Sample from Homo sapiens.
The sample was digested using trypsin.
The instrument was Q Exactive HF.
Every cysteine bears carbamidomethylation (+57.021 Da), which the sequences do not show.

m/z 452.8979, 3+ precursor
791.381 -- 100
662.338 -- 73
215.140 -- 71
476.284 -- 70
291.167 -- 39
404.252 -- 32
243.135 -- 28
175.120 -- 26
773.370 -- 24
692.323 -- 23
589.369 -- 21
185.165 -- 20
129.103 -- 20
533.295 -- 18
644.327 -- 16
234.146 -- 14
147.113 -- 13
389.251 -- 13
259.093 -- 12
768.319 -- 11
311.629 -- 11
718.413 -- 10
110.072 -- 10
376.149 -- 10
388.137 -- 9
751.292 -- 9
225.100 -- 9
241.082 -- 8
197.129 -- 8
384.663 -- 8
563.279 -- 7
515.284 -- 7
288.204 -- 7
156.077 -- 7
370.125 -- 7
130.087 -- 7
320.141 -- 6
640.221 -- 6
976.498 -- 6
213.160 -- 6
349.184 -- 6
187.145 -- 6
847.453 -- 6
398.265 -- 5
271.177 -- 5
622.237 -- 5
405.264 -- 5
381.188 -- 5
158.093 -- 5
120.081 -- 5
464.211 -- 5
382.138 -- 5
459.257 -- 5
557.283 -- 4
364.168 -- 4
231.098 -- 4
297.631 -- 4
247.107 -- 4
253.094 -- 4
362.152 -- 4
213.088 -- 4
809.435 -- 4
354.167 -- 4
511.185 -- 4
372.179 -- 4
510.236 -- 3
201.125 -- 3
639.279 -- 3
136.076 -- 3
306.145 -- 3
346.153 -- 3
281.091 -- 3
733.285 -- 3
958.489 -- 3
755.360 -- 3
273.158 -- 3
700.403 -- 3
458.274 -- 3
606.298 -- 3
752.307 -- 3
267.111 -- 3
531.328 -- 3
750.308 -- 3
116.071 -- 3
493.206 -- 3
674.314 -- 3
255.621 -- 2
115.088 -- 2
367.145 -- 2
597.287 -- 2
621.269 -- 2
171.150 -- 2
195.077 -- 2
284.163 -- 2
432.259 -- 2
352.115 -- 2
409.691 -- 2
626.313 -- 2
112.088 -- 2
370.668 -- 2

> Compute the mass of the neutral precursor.
(m/z − 1.00728) × 3 = 1355.672 Da.

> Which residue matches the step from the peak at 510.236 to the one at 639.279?
Subtraction gives 129.043, which matches the residue mass of glutamate (E) (129.043).

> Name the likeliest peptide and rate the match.
KN[+0.9840]HEEEISTLR 98%

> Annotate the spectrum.
476.284 (y4+); 175.120 (y1+); 589.369 (y5+); 389.251 (y3+); 768.319 (b6+); 311.629 (b5-NH3++); 718.413 (y6+); 110.072 (imm H); 376.149 (b6-NH3++); 388.137 (int EEE); 751.292 (b6-NH3+); 384.663 (b6++); 288.204 (y2+); 370.125 (int EEE-H2O); 320.141 (b5++); 976.498 (y8+); 847.453 (y7+); 271.177 (y2-NH3+); 381.188 (b3+); 158.093 (y1-NH3+); 382.138 (int N[+0.9840]HE); 459.257 (y4-NH3+); 557.283 (y9++); 247.107 (b4-NH3++); 354.167 (int EEI-H2O); 372.179 (int EEI); 510.236 (b4+); 639.279 (b5+); 958.489 (y8-H2O+); 700.403 (y6-H2O+); 458.274 (y4-H2O+); 750.308 (b6-H2O+); 493.206 (b4-NH3+); 255.621 (b4++); 621.269 (b5-H2O+); 112.088 (imm R-NH3)

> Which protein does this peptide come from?
Keratin, type I cytoskeletal 19 (KRT19, P08727), residues 216 to 226.

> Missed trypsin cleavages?
1 missed, following K1.